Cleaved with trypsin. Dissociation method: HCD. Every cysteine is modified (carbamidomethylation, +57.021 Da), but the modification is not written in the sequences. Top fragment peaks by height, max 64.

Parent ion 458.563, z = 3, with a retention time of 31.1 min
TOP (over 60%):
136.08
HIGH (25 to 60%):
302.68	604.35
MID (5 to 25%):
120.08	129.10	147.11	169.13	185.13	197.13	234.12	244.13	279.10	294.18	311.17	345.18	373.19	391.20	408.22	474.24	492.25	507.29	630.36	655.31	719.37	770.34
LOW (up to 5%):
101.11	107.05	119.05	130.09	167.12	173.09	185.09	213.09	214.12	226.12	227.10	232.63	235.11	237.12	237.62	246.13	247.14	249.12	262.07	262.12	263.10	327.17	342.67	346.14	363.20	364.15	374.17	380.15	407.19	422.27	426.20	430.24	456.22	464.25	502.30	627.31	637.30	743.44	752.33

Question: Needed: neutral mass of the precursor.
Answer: 1372.667 Da, obtained as 3 × (m/z − 1.00728).

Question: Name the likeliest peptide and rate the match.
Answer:
- KDFTYDPVNFK [0.99]

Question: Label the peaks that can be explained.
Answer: 147.11 = y1, 294.18 = y2, 408.22 = y3, 507.29 = y4, 604.35 = y5, 302.68 = y5²⁺, 719.37 = y6, 244.13 = b2, 391.20 = b3, 492.25 = b4, 655.31 = b5, 770.34 = b6, 129.10 = y1-H2O, 130.09 = y1-NH3, 226.12 = b2-H2O, 227.10 = b2-NH3, 373.19 = b3-H2O, 374.17 = b3-NH3, 474.24 = b4-H2O, 237.62 = b4-H2O²⁺, 637.30 = b5-H2O, 752.33 = b6-H2O, 101.11 = a1, 363.20 = a3, 464.25 = a4, 627.31 = a5, 169.13 = internal PV-CO, 185.09 = internal DP-CO, 197.13 = internal PV, 213.09 = internal DP, 214.12 = internal VN, 234.12 = internal NF-CO, 235.11 = internal DF-CO, 249.12 = internal FT, 262.12 = internal NF, 263.10 = internal DF, 279.10 = internal YD, 311.17 = internal PVN, 346.14 = internal DFT-H2O, 364.15 = internal DFT, 380.15 = internal TYD, 426.20 = internal DPVN, 120.08 = imm F, 136.08 = imm Y

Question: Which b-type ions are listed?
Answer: b2, b3, b4, b5 and b6.

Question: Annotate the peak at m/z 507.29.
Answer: The peak at m/z 507.29 belongs to y4, i.e. the last 4 residues (VNFK), charge 1+.

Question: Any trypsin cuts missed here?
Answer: 1: after K1.